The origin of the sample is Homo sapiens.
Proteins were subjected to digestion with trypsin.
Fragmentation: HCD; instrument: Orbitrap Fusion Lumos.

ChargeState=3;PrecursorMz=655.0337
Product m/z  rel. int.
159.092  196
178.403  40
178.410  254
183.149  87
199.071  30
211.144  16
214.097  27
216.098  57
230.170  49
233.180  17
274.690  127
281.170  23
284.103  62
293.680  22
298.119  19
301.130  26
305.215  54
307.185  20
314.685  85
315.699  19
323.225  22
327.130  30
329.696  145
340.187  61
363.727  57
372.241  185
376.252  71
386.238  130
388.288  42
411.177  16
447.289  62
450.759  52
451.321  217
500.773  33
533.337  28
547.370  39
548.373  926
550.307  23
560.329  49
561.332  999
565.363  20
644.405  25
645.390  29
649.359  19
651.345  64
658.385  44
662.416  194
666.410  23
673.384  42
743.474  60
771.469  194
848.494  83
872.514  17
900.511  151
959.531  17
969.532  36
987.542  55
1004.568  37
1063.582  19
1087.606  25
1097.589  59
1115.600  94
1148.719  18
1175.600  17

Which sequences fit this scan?
[TMTpro]-AANPIESQWNPK[TMTpro], 0.99

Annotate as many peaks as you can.
m/z 451.321: y1
m/z 548.373: y2
m/z 274.690: y2(2+)
m/z 662.416: y3
m/z 848.494: y4
m/z 1063.582: y6
m/z 376.252: b1
m/z 447.289: b2
m/z 561.332: b3
m/z 658.385: b4
m/z 771.469: b5
m/z 900.511: b6
m/z 987.542: b7
m/z 1115.600: b8
m/z 644.405: y3-18
m/z 645.390: y3-17
m/z 959.531: y5-17
m/z 1175.600: y7-17
m/z 969.532: b7-18
m/z 1097.589: b8-18
m/z 533.337: a3
m/z 743.474: a5
m/z 872.514: a6
m/z 1087.606: a8
m/z 649.359: prec-17(3+)
m/z 183.149: internal-PI-28
m/z 211.144: internal-PI
m/z 216.098: internal-SQ
m/z 301.130: internal-WN
m/z 340.187: internal-PIE
m/z 159.092: imm W
m/z 305.215: whole tag

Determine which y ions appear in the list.
y1, y2, y3, y4 and y6.

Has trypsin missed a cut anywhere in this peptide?
None were missed.

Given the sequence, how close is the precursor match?
Calculated m/z: 655.0346; error: -1.4 ppm.

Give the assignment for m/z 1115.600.
m/z 1115.600: b8, the first 8 residues (AANPIESQ), charge 1+.